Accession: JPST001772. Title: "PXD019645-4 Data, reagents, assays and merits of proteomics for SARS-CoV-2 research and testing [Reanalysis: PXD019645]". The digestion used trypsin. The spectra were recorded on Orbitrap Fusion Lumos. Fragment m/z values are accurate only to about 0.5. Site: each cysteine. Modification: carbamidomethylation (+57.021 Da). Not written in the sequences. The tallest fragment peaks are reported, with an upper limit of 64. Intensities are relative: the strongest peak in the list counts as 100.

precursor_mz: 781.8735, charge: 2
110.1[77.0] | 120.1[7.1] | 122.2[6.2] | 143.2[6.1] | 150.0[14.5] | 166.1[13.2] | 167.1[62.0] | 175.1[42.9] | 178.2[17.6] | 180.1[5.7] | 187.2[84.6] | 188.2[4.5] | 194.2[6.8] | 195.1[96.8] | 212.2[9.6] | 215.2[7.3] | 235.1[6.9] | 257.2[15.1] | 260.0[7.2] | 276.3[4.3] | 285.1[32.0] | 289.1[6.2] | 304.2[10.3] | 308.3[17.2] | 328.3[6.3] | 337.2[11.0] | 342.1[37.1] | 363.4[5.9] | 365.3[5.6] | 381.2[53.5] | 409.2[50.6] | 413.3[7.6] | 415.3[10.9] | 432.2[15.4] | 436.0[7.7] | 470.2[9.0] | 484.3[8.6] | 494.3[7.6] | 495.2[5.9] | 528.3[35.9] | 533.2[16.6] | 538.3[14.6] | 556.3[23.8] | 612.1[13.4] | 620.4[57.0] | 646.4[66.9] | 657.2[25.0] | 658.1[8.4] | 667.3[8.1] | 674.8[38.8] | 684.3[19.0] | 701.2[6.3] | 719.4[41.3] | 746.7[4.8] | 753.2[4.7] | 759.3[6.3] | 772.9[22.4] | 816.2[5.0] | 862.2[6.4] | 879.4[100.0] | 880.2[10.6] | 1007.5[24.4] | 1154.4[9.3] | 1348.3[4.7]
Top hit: TIGHFQCVSTQER
How sure: almost certain
Modifications: only the fixed ones
Elemental formula: C65H103N21O22S
Monoisotopic mass: 1561.7307 Da
Precursor mass error: +1.1 ppm
Matched intensity: 60%
Cleavages seen: 11 of 12
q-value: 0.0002
Observed mass: 1561.732 Da
Order not shown by the fragments: T1-I2
What each peak is:
110.1,immonium H
120.1,immonium F
175.1,y1
187.2,a2
215.2,b2
304.2,y2
381.2,a4
409.2,b4
415.3,y3-NH3
432.2,y3
528.3,a5
533.2,y4
538.3,b5-H2O
556.3,b5
620.4,y5
646.4,y10++
667.3,b6-NH3
674.8,y11++
684.3,b6
719.4,y6
772.9,parent-H2O++
879.4,y7
1007.5,y8